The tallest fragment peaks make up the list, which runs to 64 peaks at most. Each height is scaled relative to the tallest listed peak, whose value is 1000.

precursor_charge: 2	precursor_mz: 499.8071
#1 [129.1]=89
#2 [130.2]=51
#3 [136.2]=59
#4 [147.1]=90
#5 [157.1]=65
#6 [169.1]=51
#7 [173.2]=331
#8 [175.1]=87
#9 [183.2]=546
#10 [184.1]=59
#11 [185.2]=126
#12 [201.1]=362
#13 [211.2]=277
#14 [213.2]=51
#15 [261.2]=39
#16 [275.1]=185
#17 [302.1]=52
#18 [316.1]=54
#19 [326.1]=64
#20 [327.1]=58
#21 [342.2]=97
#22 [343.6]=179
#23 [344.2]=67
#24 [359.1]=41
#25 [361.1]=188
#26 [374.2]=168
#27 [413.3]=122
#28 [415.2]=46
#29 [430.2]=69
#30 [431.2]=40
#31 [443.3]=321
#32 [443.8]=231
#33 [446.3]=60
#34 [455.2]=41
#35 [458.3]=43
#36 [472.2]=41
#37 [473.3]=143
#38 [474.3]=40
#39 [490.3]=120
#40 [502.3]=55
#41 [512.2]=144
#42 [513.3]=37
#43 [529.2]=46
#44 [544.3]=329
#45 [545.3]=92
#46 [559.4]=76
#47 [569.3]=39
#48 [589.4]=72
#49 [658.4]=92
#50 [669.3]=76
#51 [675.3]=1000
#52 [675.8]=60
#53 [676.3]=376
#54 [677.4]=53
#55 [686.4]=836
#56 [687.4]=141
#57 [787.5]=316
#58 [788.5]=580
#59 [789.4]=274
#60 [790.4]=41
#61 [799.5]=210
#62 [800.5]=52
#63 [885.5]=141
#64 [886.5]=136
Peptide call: IPIMAVVGAK, confident, 99%
Modified residues: none
Formula: C46H83N11O11S
Explained intensity: 48%
Bonds covered: 8 of 9
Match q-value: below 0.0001
Protein match: Threonine--tRNA ligase (thrS, Q115S7)
Protein positions: 560-569
Species: Trichodesmium erythraeum
Peaks accounted for: y1-H2O = 129.1, y1 = 147.1, a2 = 183.2, y2-NH3 = 201.1, b2 = 211.2, y3 = 275.1, y4 = 374.2, y9++ = 443.3, b4 = 455.2, y5 = 473.3, y5 13C = 474.3, y6 = 544.3, y6 13C = 545.3, y7-NH3 = 658.4, y7 = 675.3, y8 = 788.5, y8 13C = 789.4, y9 = 885.5

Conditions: Source organism: Trichodesmium erythraeum IMS101. Trichodesmium erythraeum IMS101 was grown under replete, iron-limited, phosphorus-limited and Fe/P co-limited conditions. Cell lines had been selected under 380 or 750 ppm CO2 for about 7 years. The study compares label-free proteomes across nutrient and CO2 treatments with three biological replicates each. Experimental condition: strain: IMS101. The enzyme used for digestion was trypsin. The instrument was Orbitrap Fusion. Fragments were measured at unit resolution, so match them within 0.5 m/z.